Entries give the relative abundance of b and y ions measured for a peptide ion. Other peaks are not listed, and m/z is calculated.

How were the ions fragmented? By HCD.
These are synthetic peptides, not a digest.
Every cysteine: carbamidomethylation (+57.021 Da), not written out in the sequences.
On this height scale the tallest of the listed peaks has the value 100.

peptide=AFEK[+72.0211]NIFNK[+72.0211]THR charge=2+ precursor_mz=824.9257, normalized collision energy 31
175.119:53 = y1 / 219.113:52 = b2 / 348.155:17 = b3 / 413.226:33 = y3 / 494.272:8 = y7 2+
548.271:17 = b4 / 551.294:4 = y8 2+ / 613.342:19 = y4 / 651.352:22 = y9 2+ / 662.314:15 = b5
715.873:15 = y10 2+ / 727.385:57 = y5 / 775.398:9 = b6 / 789.407:11 = y11 2+ / 874.453:100 = y6
987.537:37 = y7 / 1036.510:1 = b8 / 1101.580:87 = y8 / 1301.696:31 = y9 / 1337.674:1 = b10
1430.739:14 = y10 / 1577.807:1 = y11

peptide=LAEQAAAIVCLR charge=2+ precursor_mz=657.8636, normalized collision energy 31
175.119:47 = y1 / 185.128:77 = b2 / 288.203:16 = y2 / 314.171:24 = b3 / 437.252:2 = y8 2+
442.230:21 = b4 / 501.282:1 = y9 2+ / 513.267:17 = b5 / 547.302:45 = y4 / 565.803:3 = y10 2+
584.304:5 = b6 / 655.341:7 = b7 / 660.386:42 = y5 / 731.423:85 = y6 / 802.460:100 = y7
873.497:100 = y8 / 1001.556:34 = y9 / 1130.599:20 = y10 / 1201.636:7 = y11

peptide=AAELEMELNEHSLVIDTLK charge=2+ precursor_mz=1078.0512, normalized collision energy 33
143.081:52 = b2 / 147.113:53 = y1 / 260.197:26 = y2 / 272.124:100 = b3 / 361.245:28 = y3
385.208:25 = b4 / 476.271:34 = y4 / 514.251:30 = b5 / 589.356:37 = y5 / 645.291:14 = b6
688.424:15 = y6 / 774.334:23 = b7 / 821.429:16 = y14 2+ / 888.540:25 = y8 / 1007.014:16 = y17 2+
1025.599:36 = y9 / 1130.503:14 = b10 / 1154.642:29 = y10 / 1267.562:14 = b11 / 1268.684:34 = y11
1354.594:22 = b12 / 1381.769:41 = y12 / 1510.811:21 = y13 / 1566.747:19 = b14 / 1641.852:15 = y14

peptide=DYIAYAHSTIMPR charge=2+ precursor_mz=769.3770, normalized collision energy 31
175.119:31 = y1 / 272.172:61 = y2 / 279.098:100 = b2 / 392.182:84 = b3 / 421.221:28 = y7 2+
456.740:3 = y8 2+ / 463.219:36 = b4 / 538.271:7 = y9 2+ / 573.790:5 = y10 2+ / 617.344:6 = y5
626.282:31 = b5 / 630.332:26 = y11 2+ / 704.376:59 = y6 / 834.378:7 = b7 / 841.435:82 = y7
912.472:47 = y8 / 921.410:8 = b8 / 1022.458:2 = b9 / 1075.535:60 = y9 / 1146.572:47 = y10

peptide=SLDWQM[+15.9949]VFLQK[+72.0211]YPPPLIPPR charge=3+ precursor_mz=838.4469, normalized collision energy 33
175.119:5 = y1 / 201.123:4 = b2 / 272.172:1 = y2 / 316.150:5 = b3 / 346.726:8 = y6 2+
369.224:24 = y3 / 395.253:28 = y7 2+ / 443.779:25 = y8 2+ / 482.309:5 = y4 / 502.230:2 = b4
595.393:3 = y5 / 630.288:2 = b5 / 692.445:21 = y6 / 777.324:4 = b6 / 789.498:25 = y7
876.392:7 = b7 / 886.551:100 = y8 / 1023.460:5 = b8 / 1049.614:17 = y9 / 1136.544:4 = b9
1249.730:4 = y10 / 1264.603:5 = b10 / 1377.789:1 = y11 / 1464.719:2 = b11

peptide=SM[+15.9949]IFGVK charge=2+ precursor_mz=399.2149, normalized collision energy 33
147.113:100 = y1 / 235.075:9 = b2 / 246.181:35 = y2 / 303.203:10 = y3 / 450.271:12 = y4
563.355:10 = y5 / 651.317:13 = b6